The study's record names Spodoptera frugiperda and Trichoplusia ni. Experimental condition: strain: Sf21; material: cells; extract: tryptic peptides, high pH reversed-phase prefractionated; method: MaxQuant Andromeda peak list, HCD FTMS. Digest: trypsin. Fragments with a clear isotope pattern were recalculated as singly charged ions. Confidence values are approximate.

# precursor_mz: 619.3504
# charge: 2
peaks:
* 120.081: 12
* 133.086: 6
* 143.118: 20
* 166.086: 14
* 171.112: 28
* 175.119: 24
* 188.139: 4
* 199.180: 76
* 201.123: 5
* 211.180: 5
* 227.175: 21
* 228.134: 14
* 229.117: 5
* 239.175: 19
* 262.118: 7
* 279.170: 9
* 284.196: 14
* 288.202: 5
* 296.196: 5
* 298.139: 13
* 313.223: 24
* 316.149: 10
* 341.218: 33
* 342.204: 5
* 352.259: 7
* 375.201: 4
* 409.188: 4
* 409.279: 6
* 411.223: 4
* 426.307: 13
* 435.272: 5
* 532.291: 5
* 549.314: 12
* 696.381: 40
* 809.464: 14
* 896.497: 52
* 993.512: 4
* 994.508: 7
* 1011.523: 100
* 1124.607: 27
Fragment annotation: 175.12: y1, 288.20: y2, 435.27: y3, 549.31: y4, 696.38: y5, 809.46: y6, 896.50: y7, 1011.52: y8, 1124.61: y9, 227.18: b2, 342.20: b3, 532.29: y4-NH3, 993.51: y8-H2O, 411.22: b4-H2O, 199.18: a2, 201.12: int SL, 229.12: int LD, 262.12: int FN, 298.14: int LDS-H2O, 316.15: int LDS, 375.20: int LFN, 409.19: int FNF, 120.08: imm F
Peptide candidates:
  ILDSLFNFIR 99%
Modified residues: none; Calculated mass: 1236.6867 Da; Precursor mass error: -0.3 ppm; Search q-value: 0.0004; Measured neutral mass: 1236.686 Da; Termini: one end was not made by the enzyme